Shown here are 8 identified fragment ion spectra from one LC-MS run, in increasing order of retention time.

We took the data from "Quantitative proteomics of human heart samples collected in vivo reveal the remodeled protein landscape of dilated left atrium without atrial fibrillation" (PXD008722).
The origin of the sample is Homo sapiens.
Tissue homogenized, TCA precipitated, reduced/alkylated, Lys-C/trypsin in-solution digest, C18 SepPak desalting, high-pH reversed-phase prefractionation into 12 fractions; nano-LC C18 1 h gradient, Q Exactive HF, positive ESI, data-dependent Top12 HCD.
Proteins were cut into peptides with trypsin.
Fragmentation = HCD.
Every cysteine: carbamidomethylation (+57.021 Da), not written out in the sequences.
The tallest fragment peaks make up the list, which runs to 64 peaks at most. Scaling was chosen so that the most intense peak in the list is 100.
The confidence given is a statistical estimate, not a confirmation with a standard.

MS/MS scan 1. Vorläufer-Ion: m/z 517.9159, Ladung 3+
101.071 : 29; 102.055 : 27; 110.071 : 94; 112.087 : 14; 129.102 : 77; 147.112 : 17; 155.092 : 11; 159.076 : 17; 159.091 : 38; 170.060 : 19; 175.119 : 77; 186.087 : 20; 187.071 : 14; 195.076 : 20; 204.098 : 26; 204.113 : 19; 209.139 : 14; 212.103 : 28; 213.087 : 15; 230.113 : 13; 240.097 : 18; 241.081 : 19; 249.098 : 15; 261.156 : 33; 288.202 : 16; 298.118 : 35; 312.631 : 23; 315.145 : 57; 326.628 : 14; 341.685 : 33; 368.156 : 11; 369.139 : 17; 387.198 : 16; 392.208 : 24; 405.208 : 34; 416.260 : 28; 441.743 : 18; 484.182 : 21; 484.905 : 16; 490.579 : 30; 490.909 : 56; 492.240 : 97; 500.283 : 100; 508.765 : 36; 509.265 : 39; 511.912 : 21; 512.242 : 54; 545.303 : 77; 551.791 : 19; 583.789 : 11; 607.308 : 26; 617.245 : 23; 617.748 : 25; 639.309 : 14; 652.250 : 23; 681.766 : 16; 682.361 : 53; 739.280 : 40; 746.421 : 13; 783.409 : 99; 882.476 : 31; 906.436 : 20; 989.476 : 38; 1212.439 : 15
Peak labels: y1 +R (175.12), y2 +I (288.20), y3 +Q (416.26), y4 +E (545.30), y5 +H (682.36), y5^2 (341.69), y6 +T (783.41), y6^2 (392.21), y7 +V (882.48), y7^2 (441.74), y9^2 +M(ox)H (583.79), y9-CH4SO^2 (551.79), y10-NH3^2 (639.31), b2-H2O (240.10), b2-NH3 (241.08), b3-H2O (368.16), b3-NH3 (369.14), b5-H2O (652.25), b5-H2O^2 (326.63), a1 (101.07), a2 (230.11), p-H2O^3 (511.91), p-NH3^3 (512.24), imm E (102.06), imm H (110.07), imm R-NH3 (112.09)
Peptide matches:
* QEQM(ox)HVTHEQIR	0.99

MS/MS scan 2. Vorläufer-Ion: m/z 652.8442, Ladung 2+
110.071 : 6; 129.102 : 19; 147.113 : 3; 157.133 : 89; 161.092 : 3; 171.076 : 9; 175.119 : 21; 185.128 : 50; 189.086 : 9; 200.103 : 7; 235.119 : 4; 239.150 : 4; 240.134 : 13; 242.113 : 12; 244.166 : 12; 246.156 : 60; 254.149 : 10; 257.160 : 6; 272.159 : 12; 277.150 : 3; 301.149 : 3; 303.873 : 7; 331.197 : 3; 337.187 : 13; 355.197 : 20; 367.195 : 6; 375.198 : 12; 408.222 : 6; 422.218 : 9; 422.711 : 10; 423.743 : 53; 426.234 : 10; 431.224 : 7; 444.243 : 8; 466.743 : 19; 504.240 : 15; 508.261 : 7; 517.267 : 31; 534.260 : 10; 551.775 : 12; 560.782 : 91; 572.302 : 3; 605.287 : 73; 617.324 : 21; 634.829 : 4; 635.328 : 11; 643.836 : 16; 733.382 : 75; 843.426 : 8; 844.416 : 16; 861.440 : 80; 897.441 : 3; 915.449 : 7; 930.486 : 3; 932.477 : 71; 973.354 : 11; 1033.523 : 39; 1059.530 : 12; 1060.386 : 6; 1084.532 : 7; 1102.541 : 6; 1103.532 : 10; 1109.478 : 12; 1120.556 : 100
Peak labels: y1 +R (175.12), y2 +A (246.16), y3 +E (375.20), y4 +E (504.24), y5 +T (605.29), y6 +K (733.38), y6^2 (367.20), y7 +Q (861.44), y7^2 (431.22), y8 +A (932.48), y8^2 (466.74), y9 +T (1033.52), y9^2 (517.27), y10 +S (1120.56), y10^2 (560.78), y11^2 +L (617.32), b2 +AL (185.13), b3 +S (272.16), b5 +TA (444.24), b6 +Q (572.30), b9 +KTE (930.49), b10 +E (1059.53), y7-H2O (843.43), y7-NH3 (844.42), y7-H2O^2 (422.22), y7-NH3^2 (422.71), y8-NH3 (915.45), y9-H2O^2 (508.26), y10-H2O (1102.54), y10-NH3 (1103.53), y10-H2O^2 (551.78), b3-H2O (254.15), b4-H2O (355.20), b5-H2O (426.23), a2 (157.13), a3 (244.17), p-H2O^2 (643.84), internal-ST-CO (161.09), internal-ST-H2O (171.08), internal-ST (189.09), internal-AQ (200.10), internal-QK (257.16), internal-TAQ (301.15)
Peptide matches:
* ALSTAQKTEEAR	0.99

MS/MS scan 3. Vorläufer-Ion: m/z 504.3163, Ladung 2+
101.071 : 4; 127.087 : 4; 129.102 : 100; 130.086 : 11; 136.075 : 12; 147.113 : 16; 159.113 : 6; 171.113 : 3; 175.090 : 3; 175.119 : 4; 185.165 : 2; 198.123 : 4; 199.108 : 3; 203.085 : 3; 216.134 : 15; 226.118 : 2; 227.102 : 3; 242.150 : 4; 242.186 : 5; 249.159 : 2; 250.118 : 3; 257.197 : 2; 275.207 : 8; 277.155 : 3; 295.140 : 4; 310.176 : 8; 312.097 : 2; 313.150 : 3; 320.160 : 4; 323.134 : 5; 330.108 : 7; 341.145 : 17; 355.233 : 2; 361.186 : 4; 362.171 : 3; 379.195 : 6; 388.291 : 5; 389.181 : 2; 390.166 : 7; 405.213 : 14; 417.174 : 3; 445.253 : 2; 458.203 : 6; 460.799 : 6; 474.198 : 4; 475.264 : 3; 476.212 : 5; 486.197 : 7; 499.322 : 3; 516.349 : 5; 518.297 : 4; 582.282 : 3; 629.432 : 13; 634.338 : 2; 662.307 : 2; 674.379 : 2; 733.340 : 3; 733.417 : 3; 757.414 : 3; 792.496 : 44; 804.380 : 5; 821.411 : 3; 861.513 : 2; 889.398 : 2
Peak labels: y1 +K (147.11), y2 +K (275.21), y3 +L (388.29), y4 +Q (516.35), y5 +L (629.43), y6 +Y (792.50), y7^2 +K (460.80), b2 +SK (216.13), b3 +Y (379.20), b6 +LQL (733.42), b7 +K (861.51), y1-H2O (129.10), y1-NH3 (130.09), y2-H2O (257.20), y4-NH3 (499.32), b2-H2O (198.12), b2-NH3 (199.11), b3-H2O (361.19), b3-NH3 (362.17), internal-LQL (355.23), internal-YLQ (405.21), internal-YLQL (518.30), imm Q (101.07), imm Y (136.08)
Peptide matches:
* SKYLQLKK	0.99

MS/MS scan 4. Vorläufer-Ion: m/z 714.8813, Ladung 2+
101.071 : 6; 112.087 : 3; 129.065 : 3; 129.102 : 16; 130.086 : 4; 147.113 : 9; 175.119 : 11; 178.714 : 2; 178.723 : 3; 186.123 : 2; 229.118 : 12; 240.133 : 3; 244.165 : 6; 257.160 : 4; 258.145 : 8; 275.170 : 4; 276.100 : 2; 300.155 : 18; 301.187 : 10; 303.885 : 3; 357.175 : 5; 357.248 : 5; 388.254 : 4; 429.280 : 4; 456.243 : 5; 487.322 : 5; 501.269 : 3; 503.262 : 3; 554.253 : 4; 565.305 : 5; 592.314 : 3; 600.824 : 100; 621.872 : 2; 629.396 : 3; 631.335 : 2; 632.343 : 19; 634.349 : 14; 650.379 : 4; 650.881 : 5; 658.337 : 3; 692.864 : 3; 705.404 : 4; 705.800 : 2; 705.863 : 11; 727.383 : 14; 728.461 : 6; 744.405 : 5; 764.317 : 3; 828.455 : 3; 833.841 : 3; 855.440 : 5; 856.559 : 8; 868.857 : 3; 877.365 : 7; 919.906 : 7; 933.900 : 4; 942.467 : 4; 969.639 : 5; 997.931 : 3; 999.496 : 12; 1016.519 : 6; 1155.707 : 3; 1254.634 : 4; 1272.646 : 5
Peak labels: y1 +R (175.12), y6 (744.41), y10 (1016.52), y11^2 +L (565.31), y12^2 +A (600.82), y13^2 +D (658.34), b2 +ID (229.12), b3 +A (300.16), b13 (1254.63), y6-NH3 (727.38), y8-NH3 (855.44), y9-NH3 (942.47), y10-NH3 (999.50), y12-NH3^2 (592.31), internal-GA (129.07), internal-LGS-H2O (240.13), internal-LGS (258.15), internal-DALG (357.18), imm Q (101.07), imm R-NH3 (112.09)
Peptide matches:
* IDALGSGAPTSQRR	0.90

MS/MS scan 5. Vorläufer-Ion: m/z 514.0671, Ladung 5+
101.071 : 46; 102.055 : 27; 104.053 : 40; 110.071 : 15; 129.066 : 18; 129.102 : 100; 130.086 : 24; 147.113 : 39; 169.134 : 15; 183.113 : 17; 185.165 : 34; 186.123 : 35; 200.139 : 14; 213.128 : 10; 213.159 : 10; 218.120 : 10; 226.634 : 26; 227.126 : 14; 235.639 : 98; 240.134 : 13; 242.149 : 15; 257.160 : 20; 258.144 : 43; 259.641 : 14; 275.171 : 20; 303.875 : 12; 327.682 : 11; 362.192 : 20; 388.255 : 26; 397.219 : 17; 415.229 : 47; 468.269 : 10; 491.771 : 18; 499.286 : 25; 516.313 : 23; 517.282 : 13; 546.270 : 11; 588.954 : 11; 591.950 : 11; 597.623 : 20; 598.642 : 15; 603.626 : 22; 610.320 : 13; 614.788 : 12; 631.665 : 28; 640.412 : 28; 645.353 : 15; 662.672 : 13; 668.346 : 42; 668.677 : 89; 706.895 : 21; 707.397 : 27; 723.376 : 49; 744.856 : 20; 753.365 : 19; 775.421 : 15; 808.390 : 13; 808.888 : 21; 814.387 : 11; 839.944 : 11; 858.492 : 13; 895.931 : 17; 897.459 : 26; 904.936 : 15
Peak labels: y1 +K (147.11), y2 +Q (275.17), y3 +L (388.26), y4 +Q (516.31), y5 +E (645.35), y12^2 (706.90), y13^2 +H (775.42), y13^3 (517.28), y14^2 +E (839.94), y15^2 +D (897.46), y15^3 (598.64), y16^3 +V (631.67), b2 +GK (186.12), b4 +QT (415.23), b5 +M (546.27), b16^2 (904.94), b16^3 (603.63), y1-H2O (129.10), y1-NH3 (130.09), y2-H2O (257.16), y2-NH3 (258.14), y4-NH3 (499.29), b4-H2O (397.22), b16-H2O^2 (895.93), imm Q (101.07), imm E (102.06), imm M (104.05), imm H (110.07), y12^2 isotope (707.40)
Peptide matches:
* GKQTMQVDEHARPQTTLEQLQK	0.99

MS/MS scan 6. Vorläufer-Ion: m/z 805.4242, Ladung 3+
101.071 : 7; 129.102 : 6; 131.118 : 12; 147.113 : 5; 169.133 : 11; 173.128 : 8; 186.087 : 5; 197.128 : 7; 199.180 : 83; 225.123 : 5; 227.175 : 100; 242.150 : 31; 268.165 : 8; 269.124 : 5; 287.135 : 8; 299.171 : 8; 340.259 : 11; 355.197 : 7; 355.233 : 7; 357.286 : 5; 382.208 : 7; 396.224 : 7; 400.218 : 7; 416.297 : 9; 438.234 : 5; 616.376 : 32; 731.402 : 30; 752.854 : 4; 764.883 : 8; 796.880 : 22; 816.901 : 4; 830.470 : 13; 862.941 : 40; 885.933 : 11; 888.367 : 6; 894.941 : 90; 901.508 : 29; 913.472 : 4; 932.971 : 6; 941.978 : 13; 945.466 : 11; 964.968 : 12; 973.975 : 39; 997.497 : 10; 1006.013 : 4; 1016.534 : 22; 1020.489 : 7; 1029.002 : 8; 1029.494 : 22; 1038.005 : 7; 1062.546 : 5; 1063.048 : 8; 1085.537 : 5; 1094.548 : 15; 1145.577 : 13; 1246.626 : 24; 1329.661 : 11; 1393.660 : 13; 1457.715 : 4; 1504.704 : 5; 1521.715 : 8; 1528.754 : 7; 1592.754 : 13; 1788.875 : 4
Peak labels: y1 +K (147.11), y3 +RL (416.30), y5 +AE (616.38), y6 +D (731.40), y7 +V (830.47), y8 +A (901.51), y9 +D (1016.53), y10 +E (1145.58), y11 +T (1246.63), y12 +M(ox) (1393.66), y13 +Q (1521.72), y14 +A (1592.75), y14^2 (796.88), y16 +PV (1788.88), y16^2 (894.94), y17^2 +T (945.47), y18^2 +G (973.98), y19^2 +Q (1038.01), y20^2 +L (1094.55), b2 +IL (227.18), b3 +L (340.26), y1-H2O (129.10), y12-CH4SO (1329.66), y13-CH4SO (1457.72), y13-NH3 (1504.70), y13-NH3^2 (752.85), y14-CH4SO (1528.75), y14-CH4SO^2 (764.88), y16-CH4SO^2 (862.94), y16-H2O^2 (885.93), y17-CH4SO^2 (913.47), y18-CH4SO^2 (941.98), y18-H2O^2 (964.97), y19-CH4SO^2 (1006.01), y19-H2O^2 (1029.00), y19-NH3^2 (1029.49), y20-CH4SO^2 (1062.55), y20-H2O^2 (1085.54), a2 (199.18), internal-PV-CO (169.13), internal-QG (186.09), internal-PV (197.13), internal-LQ (242.15), internal-PVA (268.17), internal-QGT-H2O (269.12), internal-QGT (287.14), internal-LQG (299.17), internal-GTPV (355.20), internal-LLQ (355.23), internal-PVAQ (396.22), internal-LQGT (400.22), imm Q (101.07), y20-CH4SO^2 isotope (1063.05)
Peptide matches:
* ILLQGTPVAQM(ox)TEDAVDAERLK	0.99

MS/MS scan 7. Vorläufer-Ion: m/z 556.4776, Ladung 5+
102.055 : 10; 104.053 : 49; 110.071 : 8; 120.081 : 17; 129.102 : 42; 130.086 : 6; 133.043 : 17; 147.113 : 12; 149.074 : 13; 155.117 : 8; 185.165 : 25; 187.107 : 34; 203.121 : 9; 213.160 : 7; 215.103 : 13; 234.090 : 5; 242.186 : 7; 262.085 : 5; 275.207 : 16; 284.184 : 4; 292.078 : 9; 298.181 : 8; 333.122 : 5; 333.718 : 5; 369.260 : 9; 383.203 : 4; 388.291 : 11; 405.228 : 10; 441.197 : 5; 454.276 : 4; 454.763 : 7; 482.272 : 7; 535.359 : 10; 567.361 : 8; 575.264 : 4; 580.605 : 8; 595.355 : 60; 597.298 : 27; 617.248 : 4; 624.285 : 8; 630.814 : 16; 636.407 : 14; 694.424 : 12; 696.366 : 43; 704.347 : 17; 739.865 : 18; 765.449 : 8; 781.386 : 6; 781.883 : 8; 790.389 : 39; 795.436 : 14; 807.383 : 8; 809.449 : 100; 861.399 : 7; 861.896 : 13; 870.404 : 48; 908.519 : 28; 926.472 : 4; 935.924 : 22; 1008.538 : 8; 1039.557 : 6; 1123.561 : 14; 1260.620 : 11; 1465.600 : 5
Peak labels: y1 +K (147.11), y2 +K (275.21), y3 +L (388.29), y4 +F (535.36), y5 +T (636.41), y6 +E (765.45), y8 +NE (1008.54), y9 +D (1123.56), y10 +H (1260.62), y10^2 (630.81), y11^2 +F (704.35), y12^2 +A (739.87), y13^2 +T (790.39), y14^2 +C (870.40), y14^3 (580.61), y15^2 +M (935.92), y15^3 (624.29), b2 +LV (213.16), b3 +R (369.26), b5 +PE (595.36), b5^2 (298.18), b6 +V (694.42), b7 +D (809.45), b7^2 (405.23), b8 +V (908.52), b8^2 (454.76), b9 +M (1039.56), y1-H2O (129.10), y1-NH3 (130.09), y13-H2O^2 (781.39), y13-NH3^2 (781.88), y14-H2O^2 (861.40), y14-NH3^2 (861.90), a2 (185.17), a5 (567.36), internal-VD-CO (187.11), internal-VD (215.10), internal-CT-CO (234.09), internal-LK (242.19), internal-CT (262.09), internal-MC (292.08), internal-CTA (333.12), internal-RPE (383.20), internal-PEVD (441.20), internal-VRPE (482.27), imm E (102.06), imm M (104.05), imm H (110.07), imm F (120.08), imm C(cam) (133.04)
Peptide matches:
* LVRPEVDVMCTAFHDNEETFLKK	0.99

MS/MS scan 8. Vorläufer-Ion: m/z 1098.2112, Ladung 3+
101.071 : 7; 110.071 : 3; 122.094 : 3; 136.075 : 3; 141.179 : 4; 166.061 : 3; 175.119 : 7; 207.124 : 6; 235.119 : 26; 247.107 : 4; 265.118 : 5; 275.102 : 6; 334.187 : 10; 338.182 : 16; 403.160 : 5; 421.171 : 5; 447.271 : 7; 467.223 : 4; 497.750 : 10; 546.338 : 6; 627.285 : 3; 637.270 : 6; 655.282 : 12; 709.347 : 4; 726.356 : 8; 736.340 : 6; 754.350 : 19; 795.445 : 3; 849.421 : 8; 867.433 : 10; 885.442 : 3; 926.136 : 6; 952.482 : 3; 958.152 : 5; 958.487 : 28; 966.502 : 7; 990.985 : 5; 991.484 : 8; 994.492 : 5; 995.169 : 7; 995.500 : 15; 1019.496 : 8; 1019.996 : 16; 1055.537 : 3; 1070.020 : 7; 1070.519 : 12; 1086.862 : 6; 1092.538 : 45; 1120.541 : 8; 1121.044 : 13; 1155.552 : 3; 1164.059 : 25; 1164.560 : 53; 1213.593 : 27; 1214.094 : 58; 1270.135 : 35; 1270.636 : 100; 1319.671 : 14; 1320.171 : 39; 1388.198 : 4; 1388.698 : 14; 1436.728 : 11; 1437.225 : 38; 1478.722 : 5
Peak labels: y1 +R (175.12), y2 +Y (338.18), y3 +E (467.22), y5 +LE (709.35), y7 +RE (994.49), y7^2 (497.75), y14^2 (885.44), y16^2 +PN (990.99), y17^2 +G (1019.50), y18^2 +T (1070.02), y19^2 +T (1120.54), y20^2 +S (1164.06), y21^2 +V (1213.59), y22^2 +I (1270.14), y23^2 +V (1319.67), y24^2 +H (1388.20), y25^2 +P (1436.73), y25^3 (958.15), b3 +EYQ (421.17), b5 +PH (655.28), b6 +V (754.35), b7 +I (867.43), b8 +V (966.50), y20-NH3^2 (1155.55), b2-H2O (275.10), b3-H2O (403.16), b5-H2O (637.27), b6-H2O (736.34), b7-H2O (849.42), a2 (265.12), a5 (627.29), a6 (726.36), internal-PHV (334.19), internal-PHVI (447.27), internal-PHVIV (546.34), imm Q (101.07), imm H (110.07), imm Y (136.08), y16^2 isotope (991.48), y17^2 isotope (1020.00), y18^2 isotope (1070.52), y19^2 isotope (1121.04), y20^2 isotope (1164.56), y21^2 isotope (1214.09), y22^2 isotope (1270.64), y23^2 isotope (1320.17)
Peptide matches:
* EYQPHVIVSTTGPNPFTTLTDRELEEYR	0.99